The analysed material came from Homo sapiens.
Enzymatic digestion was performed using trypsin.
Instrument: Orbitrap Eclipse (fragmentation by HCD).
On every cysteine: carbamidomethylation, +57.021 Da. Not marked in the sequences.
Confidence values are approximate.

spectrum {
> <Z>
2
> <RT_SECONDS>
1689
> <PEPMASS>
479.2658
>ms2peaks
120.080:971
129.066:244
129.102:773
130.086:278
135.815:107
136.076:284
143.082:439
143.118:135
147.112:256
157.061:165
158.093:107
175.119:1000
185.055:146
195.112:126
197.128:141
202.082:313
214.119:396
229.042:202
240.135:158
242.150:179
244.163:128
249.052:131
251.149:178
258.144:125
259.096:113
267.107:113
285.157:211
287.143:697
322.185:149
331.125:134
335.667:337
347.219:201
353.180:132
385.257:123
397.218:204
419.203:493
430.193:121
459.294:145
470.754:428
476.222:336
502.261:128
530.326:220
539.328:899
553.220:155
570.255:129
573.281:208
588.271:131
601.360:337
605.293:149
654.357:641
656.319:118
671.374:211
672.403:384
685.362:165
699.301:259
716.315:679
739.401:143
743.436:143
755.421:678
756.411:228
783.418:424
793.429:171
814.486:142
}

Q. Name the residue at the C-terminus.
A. Arginine [R].

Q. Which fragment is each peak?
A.
120.080: imm(F)
158.093: y1-NH3
175.119: y1
287.143: b5++
335.667: b6++
385.257: y3
397.218: y7-NH3++
419.203: b3
470.754: prec-NH3++
476.222: b4
539.328: y5
573.281: b5
654.357: y6
755.421: a7
783.418: b7
793.429: y7-NH3

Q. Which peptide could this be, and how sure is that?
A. FRDGPPLR
Match confidence: confident
Could also be: none close
Another precursor seems to contribute: AAAAAAALQAK/2 at m/z 478.78, with b2 143.082, y1 147.112, b3 214.119, b4 285.157, y4 459.294, y5 530.326, y7 672.403, y8 743.436